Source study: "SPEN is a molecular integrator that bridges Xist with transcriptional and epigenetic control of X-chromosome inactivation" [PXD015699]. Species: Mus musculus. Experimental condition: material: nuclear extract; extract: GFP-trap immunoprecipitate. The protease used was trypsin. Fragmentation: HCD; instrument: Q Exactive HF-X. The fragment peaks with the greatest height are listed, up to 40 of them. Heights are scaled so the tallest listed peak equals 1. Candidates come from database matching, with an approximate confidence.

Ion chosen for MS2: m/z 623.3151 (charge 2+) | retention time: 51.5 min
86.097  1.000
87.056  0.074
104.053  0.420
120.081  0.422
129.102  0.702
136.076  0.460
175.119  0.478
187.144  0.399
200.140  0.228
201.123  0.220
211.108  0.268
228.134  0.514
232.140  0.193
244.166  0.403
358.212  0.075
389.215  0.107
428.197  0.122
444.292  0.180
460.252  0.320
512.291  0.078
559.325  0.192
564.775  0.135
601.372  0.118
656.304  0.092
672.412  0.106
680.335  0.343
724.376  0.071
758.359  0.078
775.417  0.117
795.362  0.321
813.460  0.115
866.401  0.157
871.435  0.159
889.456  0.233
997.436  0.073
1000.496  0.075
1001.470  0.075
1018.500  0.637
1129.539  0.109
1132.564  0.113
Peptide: VQENCIDLVGR (confidence 99%)
Modified residues: none
Formula: C51H88N16O18S
Theoretical neutral mass: 1244.6183 Da
Bonds covered: 8 of 10
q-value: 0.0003
Protein's organism: Mus musculus
Precursor neutral mass: 1244.616 Da
Order taken from the database: V1-Q2, L8-V9
Interpreted peaks:
86.097  1.000 <imm. L/I>
87.056  0.074 <imm. N>
104.053  0.420 <?>
120.081  0.422 <?>
129.102  0.702 <?>
136.076  0.460 <?>
175.119  0.478 <y1>
187.144  0.399 <?>
200.140  0.228 <a2>
201.123  0.220 <?>
211.108  0.268 <b2-NH3>
228.134  0.514 <b2>
232.140  0.193 <y2>
244.166  0.403 <?>
358.212  0.075 <?>
389.215  0.107 <?>
428.197  0.122 <?>
444.292  0.180 <y4>
460.252  0.320 <?>
512.291  0.078 <?>
559.325  0.192 <y5>
564.775  0.135 <y10-H2O²⁺>
601.372  0.118 <?>
656.304  0.092 <?>
672.412  0.106 <y6>
680.335  0.343 <?>
724.376  0.071 <?>
758.359  0.078 <?>
775.417  0.117 <y7>
795.362  0.321 <?>
813.460  0.115 <?>
866.401  0.157 <?>
871.435  0.159 <y8-H2O>
889.456  0.233 <y8>
997.436  0.073 <?>
1000.496  0.075 <y9-H2O>
1001.470  0.075 <y9-NH3>
1018.500  0.637 <y9>
1129.539  0.109 <y10-NH3>
1132.564  0.113 <?>
Further peaks fit a co-eluting peptide: SKPGAAMVEMADGYAVDR, 3+, precursor 623.29. Ions: 389.215 -> y3 | 460.252 -> y4 | 680.335 -> y6 | 795.362 -> y7 | 866.401 -> y8 | 997.436 -> y9